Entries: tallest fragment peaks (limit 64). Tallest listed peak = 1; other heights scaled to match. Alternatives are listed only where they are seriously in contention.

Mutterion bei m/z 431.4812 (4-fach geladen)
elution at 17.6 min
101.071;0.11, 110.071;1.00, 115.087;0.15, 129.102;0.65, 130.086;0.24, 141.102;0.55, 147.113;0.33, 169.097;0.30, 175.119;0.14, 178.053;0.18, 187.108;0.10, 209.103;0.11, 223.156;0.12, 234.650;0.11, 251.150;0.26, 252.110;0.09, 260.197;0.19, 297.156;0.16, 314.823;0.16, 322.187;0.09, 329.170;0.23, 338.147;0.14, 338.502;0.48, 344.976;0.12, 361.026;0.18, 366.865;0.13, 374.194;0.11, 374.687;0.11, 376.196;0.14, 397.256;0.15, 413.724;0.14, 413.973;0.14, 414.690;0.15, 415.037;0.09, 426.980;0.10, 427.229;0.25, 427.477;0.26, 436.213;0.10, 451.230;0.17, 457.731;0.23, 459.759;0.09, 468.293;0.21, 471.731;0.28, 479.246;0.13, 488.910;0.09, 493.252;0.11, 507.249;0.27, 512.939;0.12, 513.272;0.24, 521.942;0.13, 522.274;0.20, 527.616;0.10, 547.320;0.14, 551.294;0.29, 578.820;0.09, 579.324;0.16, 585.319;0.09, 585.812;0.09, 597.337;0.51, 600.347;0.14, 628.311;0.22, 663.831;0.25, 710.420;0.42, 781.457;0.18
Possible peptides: {"(+26)-AAQEKHNHALEAHLK": "85%"}
Precursor mass error: -0.3 ppm; Intensity explained: 67%; Backbone bonds with an ion: 10 of 14; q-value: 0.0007; Protein match: Chromosome condensation protein dpy-27 (dpy-27, P48996); Organism: Caenorhabditis elegans; Precursor neutral mass: 1721.896 Da; Stretches of unproven order: A1-A2, E4-N7
Marked peaks:
101.07: imm Q
110.07: imm H
129.10: y1-H2O
130.09: y1-NH3
141.10: a2
147.11: y1
169.10: b2
209.10: internal-HA
223.16: internal-HL-CO
234.65: y4^2
251.15: internal-HL
252.11: internal-HN
260.20: y2
297.16: b3
314.82: b8^3
322.19: internal-HAL
338.15: internal-EAH
338.50: b9^3
376.20: b10^3
397.26: y3
426.98: prec-H2O^4
427.23: prec-NH3^4
427.48: prec-NH3^4 isotope
451.23: internal-HALE
459.76: y8^2
468.29: y4
471.73: b8^2
507.25: b9^2
579.32: y5-H2O
597.34: y5
628.31: b11^2
663.83: b12^2
710.42: y6
781.46: y7

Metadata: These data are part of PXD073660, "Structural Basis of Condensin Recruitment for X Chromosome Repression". Origin (species): Caenorhabditis elegans. Sample conditions: treatment: BS3 cross-linking; dose: 0.5 mM BS3; extract: in-gel trypsin digest of cross-linked bands. Proteins were proteolysed with trypsin. MS/MS acquired on Orbitrap Ascend.